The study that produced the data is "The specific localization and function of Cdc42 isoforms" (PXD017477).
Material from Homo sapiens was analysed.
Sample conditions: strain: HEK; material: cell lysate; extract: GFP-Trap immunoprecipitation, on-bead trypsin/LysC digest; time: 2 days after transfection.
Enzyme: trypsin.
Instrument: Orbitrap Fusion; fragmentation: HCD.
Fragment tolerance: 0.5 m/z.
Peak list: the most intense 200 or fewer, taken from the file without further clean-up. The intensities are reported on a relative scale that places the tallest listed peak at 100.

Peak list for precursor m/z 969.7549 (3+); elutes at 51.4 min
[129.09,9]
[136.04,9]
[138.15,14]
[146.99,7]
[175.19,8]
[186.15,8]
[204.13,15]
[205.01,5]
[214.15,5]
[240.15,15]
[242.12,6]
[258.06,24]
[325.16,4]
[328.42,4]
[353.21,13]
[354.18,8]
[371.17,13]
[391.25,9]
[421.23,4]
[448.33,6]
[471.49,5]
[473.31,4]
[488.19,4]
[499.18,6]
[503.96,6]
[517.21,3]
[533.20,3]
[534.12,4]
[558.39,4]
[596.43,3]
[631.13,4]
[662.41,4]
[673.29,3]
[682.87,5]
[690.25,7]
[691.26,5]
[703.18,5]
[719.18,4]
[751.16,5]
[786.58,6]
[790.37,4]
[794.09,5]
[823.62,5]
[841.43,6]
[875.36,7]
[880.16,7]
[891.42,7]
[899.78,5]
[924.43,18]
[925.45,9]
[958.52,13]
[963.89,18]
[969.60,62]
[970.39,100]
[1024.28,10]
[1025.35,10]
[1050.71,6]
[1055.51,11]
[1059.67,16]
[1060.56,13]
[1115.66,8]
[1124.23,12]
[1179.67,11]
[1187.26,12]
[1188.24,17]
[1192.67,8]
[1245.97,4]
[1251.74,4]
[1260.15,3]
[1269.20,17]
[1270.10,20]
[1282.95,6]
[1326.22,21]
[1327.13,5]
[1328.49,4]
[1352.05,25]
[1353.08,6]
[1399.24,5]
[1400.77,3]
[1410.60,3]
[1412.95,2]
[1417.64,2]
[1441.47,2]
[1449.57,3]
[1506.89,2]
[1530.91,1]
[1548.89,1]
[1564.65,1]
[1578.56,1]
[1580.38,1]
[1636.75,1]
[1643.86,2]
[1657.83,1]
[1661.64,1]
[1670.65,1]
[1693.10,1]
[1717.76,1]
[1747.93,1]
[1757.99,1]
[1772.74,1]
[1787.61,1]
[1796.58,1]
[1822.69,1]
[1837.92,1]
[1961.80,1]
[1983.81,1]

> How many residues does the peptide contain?
Length: 24 residues.

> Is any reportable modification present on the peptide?
No modifications to list.

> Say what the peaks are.
175.19 = y1 +R, 391.25 = y3 +SE, 690.25 = y6 +PSD, 924.43 = y8 +PH, 1055.51 = y9 +M, 1192.67 = y10 +H, 794.09 = y13²⁺ +AWH, 1657.83 = y14 +A, 596.43 = y15³⁺ +E, 958.52 = y16²⁺ +E, 1024.28 = y17²⁺ +M, 1059.67 = y18²⁺ +A, 1187.26 = y20²⁺ +QQ, 1269.20 = y21²⁺ +Y, 258.06 = b2 +EQ, 371.17 = b3 +L, 534.12 = b4 +Y, 662.41 = b5 +Q, 790.37 = b6 +Q, 1578.56 = b13, 1983.81 = b16 +HHM, 488.19 = y4-H2O, 673.29 = y6-NH3, 1260.15 = y21-H2O²⁺, 240.15 = b2-H2O, 353.21 = b3-H2O, 517.21 = b4-NH3, 963.89 = prec-H2O³⁺, 136.04 = Y immonium, 925.45 = y8+i

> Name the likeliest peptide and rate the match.
EQLYQQAMEEAAWHHMPHPSDSER (confident)

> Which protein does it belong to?
CCR4-NOT transcription complex subunit 3 (CNOT3, O75175), residues 610 to 633.

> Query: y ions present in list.
y1, y3, y6, y8, y9, y10, y13, y14, y15, y16, y17, y18, y20 and y21.

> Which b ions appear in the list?
b2, b3, b4, b5, b6, b13 and b16.